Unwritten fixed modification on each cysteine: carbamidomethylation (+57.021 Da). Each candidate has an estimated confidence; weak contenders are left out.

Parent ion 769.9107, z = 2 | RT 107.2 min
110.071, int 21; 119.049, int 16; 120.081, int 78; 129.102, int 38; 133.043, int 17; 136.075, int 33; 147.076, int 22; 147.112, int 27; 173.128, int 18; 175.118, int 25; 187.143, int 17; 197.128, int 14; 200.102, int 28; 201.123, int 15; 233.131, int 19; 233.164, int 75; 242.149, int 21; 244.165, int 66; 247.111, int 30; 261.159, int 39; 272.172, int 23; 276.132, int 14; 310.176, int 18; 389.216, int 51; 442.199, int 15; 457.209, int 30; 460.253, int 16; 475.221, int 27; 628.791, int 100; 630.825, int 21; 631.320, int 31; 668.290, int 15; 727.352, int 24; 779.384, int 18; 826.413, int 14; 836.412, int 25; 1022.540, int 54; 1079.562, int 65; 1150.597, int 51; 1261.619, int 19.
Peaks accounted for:
y1 +K: 147.112
y2 +P: 244.165
y6: 727.352
y7 +V: 826.413
y9 +PV: 1022.540
y10 +G: 1079.562
y11 +A: 1150.597
b2 +FL: 261.159
b3 +Q: 389.216
b4 +A: 460.253
y1-H2O: 129.102
y12-NH3: 1261.619
y12-H2O^2: 630.825
y12-NH3^2: 631.320
a2: 233.164
PV internal: 197.128
QA internal: 200.102
LQ internal: 242.149
imm. H: 110.071
imm. F: 120.081
Likeliest peptide: FLQAGPVVNTHMPK (secure)
Modifications: none
Chemical formula: C70H111N19O18S
Share of listed intensity explained: 60%
Bonds covered: 8 of 13
From protein: Splicing factor 3B subunit 4 (SF3B4, Q15427)
Protein positions: 33-46
Protein's organism: Homo sapiens
Measured neutral mass: 1537.807 Da

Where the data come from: Species: Homo sapiens. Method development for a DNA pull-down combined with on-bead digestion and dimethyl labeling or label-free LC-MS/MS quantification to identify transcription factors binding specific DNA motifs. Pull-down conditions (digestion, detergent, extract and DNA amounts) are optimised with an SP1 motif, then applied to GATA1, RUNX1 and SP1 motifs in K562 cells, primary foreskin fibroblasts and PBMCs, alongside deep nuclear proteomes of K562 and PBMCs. The sample: strain: K562; treatment: none (nuclear proteome); extract: nuclear extract, FASP digest; method: label-free, UPS2 spike-in. Dissociation method: HCD.